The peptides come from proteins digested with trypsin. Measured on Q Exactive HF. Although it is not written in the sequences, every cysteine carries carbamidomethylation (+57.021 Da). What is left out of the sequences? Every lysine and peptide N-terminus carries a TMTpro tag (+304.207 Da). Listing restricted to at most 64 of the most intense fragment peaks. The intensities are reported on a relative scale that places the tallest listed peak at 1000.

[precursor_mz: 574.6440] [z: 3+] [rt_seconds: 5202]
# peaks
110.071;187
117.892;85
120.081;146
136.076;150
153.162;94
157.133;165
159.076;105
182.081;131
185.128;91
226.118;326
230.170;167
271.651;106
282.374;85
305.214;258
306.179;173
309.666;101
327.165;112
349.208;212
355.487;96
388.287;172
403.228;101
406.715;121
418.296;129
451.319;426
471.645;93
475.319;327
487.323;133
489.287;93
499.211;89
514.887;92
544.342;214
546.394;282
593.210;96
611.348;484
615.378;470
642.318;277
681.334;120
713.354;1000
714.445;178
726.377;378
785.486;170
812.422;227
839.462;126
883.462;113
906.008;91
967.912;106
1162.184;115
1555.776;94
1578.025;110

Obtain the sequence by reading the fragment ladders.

The neutral mass is 1720.910 Da for the 3+ precursor at m/z 574.6440.

y ions read from the C-terminal end; the starting point is water plus a proton (19.018):
y1 451.319: +432.301 = K(+304.21)
y2 611.348: +160.029 = C(+57.02)
y3 726.377: +115.029 = D
y4 839.462: +113.085 = L/I
Remainder from the last y ion to MH+: 882.46 = a gap (residues unknown)

b ladder, starting at 1.007 for a proton, read from the N-terminus:
b(n) 642.318: +641.311 = a gap (residues unknown)
b(n) 713.354: +71.036 = A
b(n) 812.422: +99.068 = V
b(n) 883.462: +71.040 = A

Partial sequence: (641.311 Da)AVALDCK. Any L could be I.

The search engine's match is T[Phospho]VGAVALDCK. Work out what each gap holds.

641.311 Da is [TMTpro]-T[Phospho]VG, whose residues add up to 641.311.
Calculated mass 1720.908 Da; observed 1720.910 Da.

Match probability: 0.99
Fragment annotation: 157.13 = int AL-CO, 185.13 = int AL, 305.21 = tag ion, 306.18 = y2++, 451.32 = y1+, 487.32 = b2-H3PO4+, 544.34 = b3-H3PO4+, 611.35 = y2+, 615.38 = b4-H3PO4+, 642.32 = b3+, 713.35 = b4+, 714.45 = b5-H3PO4+, 726.38 = y3+, 785.49 = b6-H3PO4+, 812.42 = b5+, 839.46 = y4+, 883.46 = b6+